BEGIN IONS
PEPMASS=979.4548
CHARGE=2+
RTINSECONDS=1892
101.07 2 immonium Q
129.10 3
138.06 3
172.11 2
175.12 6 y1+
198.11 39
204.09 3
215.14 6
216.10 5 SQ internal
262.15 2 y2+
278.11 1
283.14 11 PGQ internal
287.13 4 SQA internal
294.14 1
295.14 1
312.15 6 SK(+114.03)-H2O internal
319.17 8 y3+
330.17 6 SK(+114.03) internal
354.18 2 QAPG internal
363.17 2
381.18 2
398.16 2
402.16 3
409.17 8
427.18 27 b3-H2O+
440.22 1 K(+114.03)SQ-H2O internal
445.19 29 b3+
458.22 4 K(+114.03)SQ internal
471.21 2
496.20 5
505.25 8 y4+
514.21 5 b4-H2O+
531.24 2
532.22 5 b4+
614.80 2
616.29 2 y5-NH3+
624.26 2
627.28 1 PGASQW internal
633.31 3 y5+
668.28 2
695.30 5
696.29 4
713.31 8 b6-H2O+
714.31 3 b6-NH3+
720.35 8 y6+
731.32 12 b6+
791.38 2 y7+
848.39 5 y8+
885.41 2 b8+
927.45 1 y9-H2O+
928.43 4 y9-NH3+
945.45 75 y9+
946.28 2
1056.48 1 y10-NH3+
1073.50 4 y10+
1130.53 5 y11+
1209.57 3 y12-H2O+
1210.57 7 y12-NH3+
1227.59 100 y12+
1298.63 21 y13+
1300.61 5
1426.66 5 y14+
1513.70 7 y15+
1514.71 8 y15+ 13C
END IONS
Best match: DSK(+114.03)SQAPGQPGASQWGSR
Assignment confidence: 90%
Monoisotopic mass: 1956.8926 Da; Precursor error: +1.3 ppm; Protein: DAZ-associated protein 1 (DAZAP1, Q96EP5); Position in protein: 192-209; Protein's organism: Homo sapiens; Precursor neutral mass: 1956.895 Da; Order not shown by the fragments: D1-K3

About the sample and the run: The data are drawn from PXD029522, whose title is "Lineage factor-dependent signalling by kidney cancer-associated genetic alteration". In terms of species, the sample is from Homo sapiens. Recorded for this sample: material: cells; health: clear cell renal cell carcinoma; treatment: anti-HIF2A pull-down. Digestion of the proteins employed trypsin. How were the spectra acquired? On Q Exactive, using HCD.